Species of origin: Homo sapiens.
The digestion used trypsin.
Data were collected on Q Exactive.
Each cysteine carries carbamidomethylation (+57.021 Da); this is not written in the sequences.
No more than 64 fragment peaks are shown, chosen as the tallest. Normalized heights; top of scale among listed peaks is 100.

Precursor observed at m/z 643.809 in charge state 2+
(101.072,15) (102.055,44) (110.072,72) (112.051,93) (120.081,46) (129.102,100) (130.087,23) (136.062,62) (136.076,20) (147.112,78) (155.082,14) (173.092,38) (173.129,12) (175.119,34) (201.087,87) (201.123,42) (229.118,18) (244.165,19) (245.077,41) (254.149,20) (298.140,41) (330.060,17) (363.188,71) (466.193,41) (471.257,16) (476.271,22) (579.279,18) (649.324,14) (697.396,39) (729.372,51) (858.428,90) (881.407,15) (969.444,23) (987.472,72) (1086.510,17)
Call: EAVEEN(-nh3)GVITDK
Confidence: moderate
Next best: none
Fragment assignments:
129.10  y1-H2O
858.43  y8
201.09  b2
147.11  y1
987.47  y9
363.19  y3
729.37  y7
102.06  a1
201.12  int. VE-CO
173.09  a2
130.09  y1-NH3
969.44  y9-H2O
476.27  y4
579.28  y11 2+
229.12  int. VE
1086.51  y10